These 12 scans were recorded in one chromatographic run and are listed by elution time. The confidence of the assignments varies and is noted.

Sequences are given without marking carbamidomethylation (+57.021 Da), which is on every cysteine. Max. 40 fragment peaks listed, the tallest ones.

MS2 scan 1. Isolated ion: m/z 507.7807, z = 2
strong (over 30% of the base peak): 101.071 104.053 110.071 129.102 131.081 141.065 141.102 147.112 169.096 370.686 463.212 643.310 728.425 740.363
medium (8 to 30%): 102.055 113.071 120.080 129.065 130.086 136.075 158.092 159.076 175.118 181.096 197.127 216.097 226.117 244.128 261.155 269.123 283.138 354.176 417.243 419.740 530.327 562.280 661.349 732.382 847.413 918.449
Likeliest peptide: GTQPTLGVNK
Confidence: 0.99
Modified residues: none
Precursor mass error: -3.7 ppm
Source protein: Branched-chain-amino-acid aminotransferase (LOC116306378, A0A6P8J2J0)
Explained peaks:
| m/z | ion |
|---|---|
| 101.071 | Q immonium |
| 728.425 | y7 |
| 129.102 | y1-18 |
| 141.065 | b2-18 |
| 147.112 | y1 |
| 131.081 | a2 |
| 159.076 | b2 |
| 130.086 | y1-17 |
| 417.243 | y4 |
| 269.123 | b3-18 |
| 261.155 | y2 |
| 419.740 | y8-18^2 |
| 530.327 | y5 |
| 244.128 | y2-17 |

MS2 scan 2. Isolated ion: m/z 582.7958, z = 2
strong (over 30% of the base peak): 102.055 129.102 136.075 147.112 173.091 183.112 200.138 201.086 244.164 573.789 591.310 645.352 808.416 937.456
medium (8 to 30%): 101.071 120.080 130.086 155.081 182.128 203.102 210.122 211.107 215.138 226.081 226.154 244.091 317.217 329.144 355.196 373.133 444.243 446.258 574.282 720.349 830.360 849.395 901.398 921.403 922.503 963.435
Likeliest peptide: QVEYAQEAVK
Confidence: 0.99
Modified residues: none
Precursor mass error: -4.5 ppm
Source protein: Proteasome subunit alpha type (LOC116288513, A0A6P8HEY4)
Explained peaks:
| m/z | ion |
|---|---|
| 102.055 | E immonium |
| 645.352 | y6 |
| 147.112 | y1 |
| 200.138 | a2 |
| 937.456 | y8 |
| 136.075 | Y immonium |
| 573.789 | parent-18^2 |
| 808.416 | y7 |
| 129.102 | y1-18 |
| 210.122 | b2-18 |
| 130.086 | y1-17 |
| 446.258 | y4 |
| 901.398 | b8-18 |
| 211.107 | b2-17 |
| 317.217 | y3 |
| 101.071 | a1 |
| 830.360 | b7-18 |
| 574.282 | parent-17^2 |
| 329.144 | AQE internal |

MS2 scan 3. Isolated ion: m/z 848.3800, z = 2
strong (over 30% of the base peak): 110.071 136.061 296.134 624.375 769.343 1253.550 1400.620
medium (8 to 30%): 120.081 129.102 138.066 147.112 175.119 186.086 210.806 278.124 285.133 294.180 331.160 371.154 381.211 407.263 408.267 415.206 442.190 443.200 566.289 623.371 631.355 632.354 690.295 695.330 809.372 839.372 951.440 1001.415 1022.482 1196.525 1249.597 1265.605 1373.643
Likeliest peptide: TGHFGGGCINEGQSFK
Confidence: 0.99
Modified residues: only the fixed ones
Precursor mass error: -1.0 ppm
Source protein: protein-ribulosamine 3-kinase (LOC116288769, A0A6P8H884)
Explained peaks:
| m/z | ion |
|---|---|
| 296.134 | b3 |
| 1253.550 | y12 |
| 110.071 | H immonium |
| 1400.620 | y13 |
| 769.343 | y14^2 |
| 443.200 | b4 |
| 129.102 | y1-18 |
| 566.289 | y5 |
| 381.211 | y3 |
| 839.372 | parent-18^2 |
| 809.372 | y7 |
| 415.206 | a4 |
| 294.180 | y2 |
| 147.112 | y1 |
| 186.086 | GQ internal |
| 1196.525 | y11 |
| 278.124 | b3-18 |
| 120.081 | F immonium |
| 285.133 | HF internal |
| 695.330 | y6 |
| 1001.415 | b10 |

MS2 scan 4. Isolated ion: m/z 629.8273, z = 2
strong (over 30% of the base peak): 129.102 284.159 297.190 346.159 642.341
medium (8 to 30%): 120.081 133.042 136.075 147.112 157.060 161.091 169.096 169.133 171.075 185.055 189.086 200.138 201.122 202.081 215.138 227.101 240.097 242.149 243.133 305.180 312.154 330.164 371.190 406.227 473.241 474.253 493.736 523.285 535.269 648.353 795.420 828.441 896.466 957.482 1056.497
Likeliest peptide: TSLESVPAKPET
Confidence: 0.99
Modified residues: none
Precursor mass error: -4.1 ppm
Source protein: ATP synthase subunit d, mitochondrial (LOC116302693, A0A6P8ILQ7)
Explained peaks:
| m/z | ion |
|---|---|
| 642.341 | y6 |
| 297.190 | PAK internal |
| 346.159 | y3 |
| 284.159 | b3-18 |
| 189.086 | b2 |
| 828.441 | y8 |
| 474.253 | y4 |
| 896.466 | b9-17 |
| 957.482 | y9 |
| 330.164 | SLE internal |
| 312.154 | SLE-18 internal |
| 161.091 | a2 |
| 171.075 | b2-18 |
| 523.285 | PAKPE internal |

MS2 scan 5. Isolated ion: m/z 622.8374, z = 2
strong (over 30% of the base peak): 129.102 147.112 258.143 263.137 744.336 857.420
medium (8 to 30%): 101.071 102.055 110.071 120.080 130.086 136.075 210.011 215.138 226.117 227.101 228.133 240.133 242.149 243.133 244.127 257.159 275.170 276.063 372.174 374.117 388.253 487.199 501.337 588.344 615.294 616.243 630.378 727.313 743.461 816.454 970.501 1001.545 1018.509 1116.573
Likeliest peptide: (+43.01)-SLELEEILQK
Confidence: 0.85
Next best: another sequence or form, 0.15
Modified residues: carbamylation on the N-terminus
Precursor mass error: -4.6 ppm
Source protein: Phospholipase A-2-activating protein-like (LOC116308156, A0A6P8J418)
Explained peaks:
| m/z | ion |
|---|---|
| 129.102 | y1-18 |
| 258.143 | y2-17 |
| 147.112 | y1 |
| 857.420 | b7 |
| 744.336 | b6 |
| 257.159 | y2-18 |
| 388.253 | y3 |
| 130.086 | y1-17 |
| 101.071 | Q immonium |
| 275.170 | y2 |
| 970.501 | b8 |
| 243.133 | LE internal |
| 226.117 | b2-18 |
| 501.337 | y4 |
| 1001.545 | y8 |
| 242.149 | LQ internal |
| 244.127 | b2 |
| 630.378 | y5 |
| 215.138 | LE-28 internal |
| 615.294 | b5 |
| 102.055 | E immonium |
| 372.174 | ELE internal |

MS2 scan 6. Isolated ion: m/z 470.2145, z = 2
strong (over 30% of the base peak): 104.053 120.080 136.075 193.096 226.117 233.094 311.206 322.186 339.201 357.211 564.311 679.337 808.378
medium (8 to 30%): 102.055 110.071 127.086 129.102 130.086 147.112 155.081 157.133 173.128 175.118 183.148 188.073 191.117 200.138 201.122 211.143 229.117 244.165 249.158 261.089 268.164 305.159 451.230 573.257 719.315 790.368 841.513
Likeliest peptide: MEDLEFR
Confidence: 0.99
Modified residues: none
Precursor mass error: -2.5 ppm
Source protein: Coiled-coil domain-containing protein 151-like (LOC116308129, A0A6P8J9D0)
Explained peaks:
| m/z | ion |
|---|---|
| 679.337 | y5 |
| 104.053 | M immonium |
| 808.378 | y6 |
| 120.080 | F immonium |
| 564.311 | y4 |
| 233.094 | a2 |
| 322.186 | y2 |
| 175.118 | y1 |
| 201.122 | DL-28 internal |
| 102.055 | E immonium |
| 790.368 | y6-18 |
| 261.089 | b2 |
| 305.159 | y2-17 |
| 451.230 | y3 |
| 229.117 | DL internal |

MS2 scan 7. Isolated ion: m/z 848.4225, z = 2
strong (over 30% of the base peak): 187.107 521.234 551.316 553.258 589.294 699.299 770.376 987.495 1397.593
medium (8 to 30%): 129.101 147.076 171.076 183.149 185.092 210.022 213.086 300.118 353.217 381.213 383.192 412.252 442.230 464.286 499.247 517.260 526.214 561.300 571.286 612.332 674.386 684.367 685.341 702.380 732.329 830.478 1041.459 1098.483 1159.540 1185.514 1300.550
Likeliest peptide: GVP(+15.99)GPIGDP(+15.99)GPVGFQGGR
Confidence: 0.35
Next best: another sequence or form, 0.65
Explained peaks:
| m/z | ion |
|---|---|
| 987.495 | y10 |
| 770.376 | y16^2 |
| 553.258 | P(+15.99)GPIGD internal |
| 1159.540 | y12 |
| 685.341 | y14^2 |
| 129.101 | a2 |
| 571.286 | P(+15.99)GPVGF internal |
| 383.192 | PIGD internal |
| 381.213 | P(+15.99)GPI internal |

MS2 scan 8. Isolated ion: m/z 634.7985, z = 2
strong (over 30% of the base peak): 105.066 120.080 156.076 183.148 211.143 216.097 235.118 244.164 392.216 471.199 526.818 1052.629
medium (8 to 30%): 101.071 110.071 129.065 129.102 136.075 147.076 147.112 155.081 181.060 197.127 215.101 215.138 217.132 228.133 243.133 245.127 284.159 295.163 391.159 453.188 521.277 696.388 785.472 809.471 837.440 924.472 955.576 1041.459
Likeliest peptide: GAVDGGLDIPHSM
Confidence: 0.50
Next best: another sequence or form, 0.50
Explained peaks:
| m/z | ion |
|---|---|
| 471.199 | y4 |
| 1041.459 | y10 |
| 453.188 | y4-18 |
| 129.065 | b2 |
| 110.071 | H immonium |
| 228.133 | b3 |
| 101.071 | a2 |

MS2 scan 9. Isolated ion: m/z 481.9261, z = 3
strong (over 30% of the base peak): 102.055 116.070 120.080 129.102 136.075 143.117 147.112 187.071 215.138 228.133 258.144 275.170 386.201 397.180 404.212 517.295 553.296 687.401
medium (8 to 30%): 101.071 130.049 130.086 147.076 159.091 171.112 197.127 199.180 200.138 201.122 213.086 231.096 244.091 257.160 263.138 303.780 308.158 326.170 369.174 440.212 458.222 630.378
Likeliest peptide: ETINLGEGLIEQK
Confidence: 0.99
Modified residues: none
Precursor mass error: -3.6 ppm
Source protein: Spectrin alpha chain, non-erythrocytic 1-like (LOC116308157, A0A6P8J9G7)
Explained peaks:
| m/z | ion |
|---|---|
| 517.295 | y4 |
| 386.201 | y3-18 |
| 102.055 | a1 |
| 228.133 | IN internal |
| 147.112 | y1 |
| 258.144 | y2-17 |
| 129.102 | y1-18 |
| 687.401 | y6 |
| 275.170 | y2 |
| 404.212 | y3 |
| 215.138 | TI internal |
| 143.117 | LG-28 internal |
| 187.071 | GE internal |
| 553.296 | b5-18 |
| 130.086 | y1-17 |
| 440.212 | b4-18 |
| 101.071 | Q immonium |
| 244.091 | GEG internal |
| 197.127 | TI-18 internal |
| 200.138 | IN-28 internal |
| 257.160 | y2-18 |
| 326.170 | b3-18 |
| 458.222 | b4 |
| 171.112 | LG internal |
| 231.096 | b2 |
| 630.378 | y5 |
| 213.086 | b2-18 |

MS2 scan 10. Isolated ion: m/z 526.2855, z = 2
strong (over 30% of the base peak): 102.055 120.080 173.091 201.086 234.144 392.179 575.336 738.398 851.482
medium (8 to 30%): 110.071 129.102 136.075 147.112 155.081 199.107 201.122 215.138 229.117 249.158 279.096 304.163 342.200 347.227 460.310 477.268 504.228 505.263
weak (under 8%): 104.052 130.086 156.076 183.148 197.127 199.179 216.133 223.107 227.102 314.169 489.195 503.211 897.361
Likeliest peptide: AELYDLLSK
Confidence: 0.99
Modified residues: none
Precursor mass error: -3.1 ppm
Source protein: Dynactin subunit 2-B-like (LOC116301145, A0A6P8IH23)
Explained peaks:
| m/z | ion |
|---|---|
| 173.091 | a2 |
| 201.086 | b2 |
| 738.398 | y6 |
| 392.179 | LYD internal |
| 851.482 | y7 |
| 102.055 | E immonium |
| 234.144 | y2 |
| 575.336 | y5 |
| 136.075 | Y immonium |
| 229.117 | DL internal |
| 347.227 | y3 |
| 460.310 | y4 |
| 201.122 | LS internal |
| 505.263 | LYDL internal |
| 342.200 | DLL internal |
| 147.112 | y1 |
| 129.102 | y1-18 |
| 279.096 | YD internal |
| 314.169 | b3 |
| 130.086 | y1-17 |
| 216.133 | y2-18 |

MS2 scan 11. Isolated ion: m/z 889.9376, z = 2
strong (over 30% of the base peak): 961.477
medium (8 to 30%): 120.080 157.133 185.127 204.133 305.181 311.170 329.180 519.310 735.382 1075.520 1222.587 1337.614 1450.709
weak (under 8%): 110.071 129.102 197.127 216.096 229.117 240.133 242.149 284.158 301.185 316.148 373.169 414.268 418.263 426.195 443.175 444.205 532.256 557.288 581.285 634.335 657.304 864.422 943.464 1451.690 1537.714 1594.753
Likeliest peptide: IAGSLDFNPETDTLTGK
Confidence: 0.99
Modified residues: none
Precursor mass error: -7.2 ppm
Source protein: Aconitate hydratase, mitochondrial (LOC116305965, A0A6P8IWQ4)
Explained peaks:
| m/z | ion |
|---|---|
| 961.477 | y9 |
| 1075.520 | y10 |
| 1337.614 | y12 |
| 1222.587 | y11 |
| 311.170 | b4-18 |
| 185.127 | b2 |
| 329.180 | b4 |
| 305.181 | y3 |
| 735.382 | y7 |
| 519.310 | y5 |
| 204.133 | y2 |
| 157.133 | a2 |
| 120.080 | F immonium |
| 1450.709 | y13 |
| 373.169 | GSLD internal |
| 1594.753 | y15 |
| 242.149 | b3 |
| 229.117 | LD internal |
| 301.185 | a4 |
| 216.096 | AGS internal |
| 557.288 | b6 |
| 443.175 | PETD internal |
| 129.102 | y1-18 |
| 634.335 | y6 |
| 943.464 | y9-18 |
| 418.263 | y4 |
| 657.304 | PETDTL internal |
| 316.148 | SLD internal |
| 864.422 | y8 |
| 1537.714 | y14 |

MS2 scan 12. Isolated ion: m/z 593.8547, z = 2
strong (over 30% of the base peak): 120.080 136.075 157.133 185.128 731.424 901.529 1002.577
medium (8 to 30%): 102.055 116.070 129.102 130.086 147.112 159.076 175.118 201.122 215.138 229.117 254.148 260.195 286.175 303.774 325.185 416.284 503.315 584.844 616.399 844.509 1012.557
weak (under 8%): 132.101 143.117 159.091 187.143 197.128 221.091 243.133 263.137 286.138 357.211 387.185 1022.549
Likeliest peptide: ALTGIDLSGVLK
Confidence: 0.99
Modified residues: none
Precursor mass error: -1.7 ppm
Source protein: Flotillin-2a-like (LOC116288931, A0A6P8H8U5)
Explained peaks:
| m/z | ion |
|---|---|
| 157.133 | a2 |
| 731.424 | y7 |
| 1002.577 | y10 |
| 185.128 | b2 |
| 901.529 | y9 |
| 616.399 | y6 |
| 503.315 | y5 |
| 147.112 | y1 |
| 129.102 | y1-18 |
| 844.509 | y8 |
| 260.195 | y2 |
| 416.284 | y4 |
| 159.076 | TG internal |
| 325.185 | b4-18 |
| 215.138 | LT internal |
| 130.086 | y1-17 |
| 286.175 | b3 |
| 201.122 | LS internal |
| 584.844 | parent-18^2 |
| 229.117 | ID internal |
| 197.128 | LT-18 internal |
| 387.185 | TGID internal |
| 286.138 | GID internal |
| 357.211 | y7-18^2 |
| 187.143 | LT-28 internal |

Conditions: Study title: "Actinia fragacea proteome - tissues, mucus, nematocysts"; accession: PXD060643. Biological source: Actinia fragacea. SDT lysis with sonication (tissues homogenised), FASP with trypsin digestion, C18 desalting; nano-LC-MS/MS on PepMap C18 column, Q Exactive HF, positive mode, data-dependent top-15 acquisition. Experimental condition: extract: SDT buffer protein extract, trypsin digest. The proteins underwent trypsin digestion. Instrument: Q Exactive HF (fragmentation by HCD).